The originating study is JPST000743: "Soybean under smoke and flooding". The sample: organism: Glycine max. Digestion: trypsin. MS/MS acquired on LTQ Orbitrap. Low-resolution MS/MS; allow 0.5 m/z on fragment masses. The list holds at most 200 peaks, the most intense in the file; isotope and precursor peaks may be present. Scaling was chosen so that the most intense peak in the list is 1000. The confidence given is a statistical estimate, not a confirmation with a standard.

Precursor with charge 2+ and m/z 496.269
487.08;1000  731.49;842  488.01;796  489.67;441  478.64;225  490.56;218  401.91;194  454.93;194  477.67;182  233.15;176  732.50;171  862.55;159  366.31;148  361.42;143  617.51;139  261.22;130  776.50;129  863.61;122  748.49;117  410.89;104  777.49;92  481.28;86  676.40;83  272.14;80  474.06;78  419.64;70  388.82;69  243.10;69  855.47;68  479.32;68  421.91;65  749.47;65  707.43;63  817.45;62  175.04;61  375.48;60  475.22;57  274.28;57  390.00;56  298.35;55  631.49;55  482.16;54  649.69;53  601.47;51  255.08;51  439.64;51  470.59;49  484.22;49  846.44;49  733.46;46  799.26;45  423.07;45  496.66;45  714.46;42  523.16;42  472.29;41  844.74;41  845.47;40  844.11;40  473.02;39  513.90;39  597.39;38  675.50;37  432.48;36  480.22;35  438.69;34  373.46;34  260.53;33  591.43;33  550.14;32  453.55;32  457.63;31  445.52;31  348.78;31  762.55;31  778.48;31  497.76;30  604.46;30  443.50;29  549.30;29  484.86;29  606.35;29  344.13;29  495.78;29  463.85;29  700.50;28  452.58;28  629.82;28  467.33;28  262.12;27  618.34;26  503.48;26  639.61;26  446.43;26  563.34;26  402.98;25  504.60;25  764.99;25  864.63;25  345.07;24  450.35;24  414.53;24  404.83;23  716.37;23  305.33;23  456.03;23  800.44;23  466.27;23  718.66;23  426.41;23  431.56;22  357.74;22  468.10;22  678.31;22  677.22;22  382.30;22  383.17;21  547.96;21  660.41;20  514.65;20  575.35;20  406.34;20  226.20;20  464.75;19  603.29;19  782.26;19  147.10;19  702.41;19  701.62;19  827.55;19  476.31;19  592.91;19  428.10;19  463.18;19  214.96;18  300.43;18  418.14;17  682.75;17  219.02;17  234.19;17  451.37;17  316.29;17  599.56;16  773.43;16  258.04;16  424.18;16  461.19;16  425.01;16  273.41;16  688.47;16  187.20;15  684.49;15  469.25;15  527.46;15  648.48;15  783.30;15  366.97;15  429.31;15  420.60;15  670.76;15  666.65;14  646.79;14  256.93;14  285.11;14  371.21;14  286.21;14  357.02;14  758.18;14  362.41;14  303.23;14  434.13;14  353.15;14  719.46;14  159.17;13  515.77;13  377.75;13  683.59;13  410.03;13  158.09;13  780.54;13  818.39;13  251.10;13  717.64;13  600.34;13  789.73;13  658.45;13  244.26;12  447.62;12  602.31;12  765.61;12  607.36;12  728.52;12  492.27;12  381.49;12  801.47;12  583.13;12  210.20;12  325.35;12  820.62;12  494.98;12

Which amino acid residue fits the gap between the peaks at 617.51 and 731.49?
Subtraction gives 113.98, which matches the residue mass of asparagine (N) (114.04).

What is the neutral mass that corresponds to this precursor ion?
990.523 Da; that is (m/z − 1.00728) times 2.

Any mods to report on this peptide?
No.

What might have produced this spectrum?
FLNQQSVR
Estimated probability: 0.99

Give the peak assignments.
y2 274.28
y3 361.42
y4 489.67
y5 617.51
y6 731.49
y6++ 366.31
b2 261.22
b4 503.48
b5 631.49
b6-H2O 700.50
a2 233.15
precursor-H2O++ 487.08
y3 iso1 362.41
y5 iso1 618.34
y6 iso1 732.50

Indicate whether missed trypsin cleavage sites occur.
There are none.

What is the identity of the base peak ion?
m/z 487.08 = precursor-H2O++; the whole peptide after loss of water.

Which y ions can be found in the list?
y2, y3, y4, y5 and y6.